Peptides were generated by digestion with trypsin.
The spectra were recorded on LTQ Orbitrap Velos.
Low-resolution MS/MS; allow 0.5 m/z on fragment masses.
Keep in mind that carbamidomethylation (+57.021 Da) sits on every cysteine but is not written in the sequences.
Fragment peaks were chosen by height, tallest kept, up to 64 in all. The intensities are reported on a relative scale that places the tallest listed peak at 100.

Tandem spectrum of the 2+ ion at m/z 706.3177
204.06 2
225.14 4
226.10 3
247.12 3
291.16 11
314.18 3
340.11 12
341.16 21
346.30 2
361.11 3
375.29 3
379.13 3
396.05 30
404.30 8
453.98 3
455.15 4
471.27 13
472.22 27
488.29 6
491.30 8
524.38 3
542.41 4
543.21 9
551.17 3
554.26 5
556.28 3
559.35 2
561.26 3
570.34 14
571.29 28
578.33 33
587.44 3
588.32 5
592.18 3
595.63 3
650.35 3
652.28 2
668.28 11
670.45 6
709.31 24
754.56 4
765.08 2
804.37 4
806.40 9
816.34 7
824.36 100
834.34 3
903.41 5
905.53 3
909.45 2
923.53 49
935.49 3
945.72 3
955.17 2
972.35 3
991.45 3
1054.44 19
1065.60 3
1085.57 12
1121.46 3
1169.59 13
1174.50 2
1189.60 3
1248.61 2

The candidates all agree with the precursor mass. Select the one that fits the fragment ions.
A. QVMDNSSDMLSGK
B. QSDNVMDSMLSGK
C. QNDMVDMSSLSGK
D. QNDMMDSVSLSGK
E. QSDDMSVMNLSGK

QNDMVDMSSLSGK, candidate C.

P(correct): 99%
Peak labels: y2 at 204.06; b2-H2O at 225.14; y3 at 291.16; b3-H2O at 340.11; b3-NH3 at 341.16; y4 at 404.30; b4-H2O at 471.27; b4-NH3 at 472.22; y5 at 491.30; y6-NH3 at 561.26; b5-H2O at 570.34; b5-NH3 at 571.29; y6 at 578.33; b5 at 588.32; y7 at 709.31; y8-H2O at 806.40; b7-H2O at 816.34; y8 at 824.36; b7 at 834.34; b8-H2O at 903.41; y9-H2O at 905.53; y9 at 923.53; b9-NH3 at 991.45; y10 at 1054.44; b10 at 1121.46; y11 at 1169.59